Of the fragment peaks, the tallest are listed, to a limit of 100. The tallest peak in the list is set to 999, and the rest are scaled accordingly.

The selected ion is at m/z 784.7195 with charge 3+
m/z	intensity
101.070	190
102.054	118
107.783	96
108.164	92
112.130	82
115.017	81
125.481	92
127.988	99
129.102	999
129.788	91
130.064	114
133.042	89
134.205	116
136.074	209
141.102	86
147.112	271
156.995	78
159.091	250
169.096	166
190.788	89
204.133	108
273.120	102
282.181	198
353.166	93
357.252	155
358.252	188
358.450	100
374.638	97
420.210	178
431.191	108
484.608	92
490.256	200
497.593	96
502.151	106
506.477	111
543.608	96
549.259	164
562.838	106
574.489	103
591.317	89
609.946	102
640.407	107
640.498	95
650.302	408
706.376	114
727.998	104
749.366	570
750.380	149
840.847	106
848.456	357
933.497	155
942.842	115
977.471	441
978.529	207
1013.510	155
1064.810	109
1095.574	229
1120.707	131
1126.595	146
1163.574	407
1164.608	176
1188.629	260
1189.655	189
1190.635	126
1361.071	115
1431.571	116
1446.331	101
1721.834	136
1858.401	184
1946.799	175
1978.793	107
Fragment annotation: 101.070 Imm-Q; 102.054 Imm-E; 129.102 b2++; 147.112 y1+; 159.091 Imm-W; 204.133 y2+; 273.120 internal SGQ; 420.210 y4+; 431.191 internal PDFA; 549.259 y5+; 650.302 y6+; 749.366 y7+; 977.471 y9+; 1163.574 y10+
Putative peptide: KKQPDFATSGQWEVVTESEGK picked at isotope +1
ID confidence: 80%
Alternatives: KKQ[+0.9840]PDFATSGQWEVVTESEGK [5%]; anything else [15%]
Either deamidation, or the instrument picked a heavier isotope.
From protein: Flavin-containing monooxygenase 5 (FMO5, P49326)

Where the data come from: The specimen is from Homo sapiens. Fragmentation | HCD.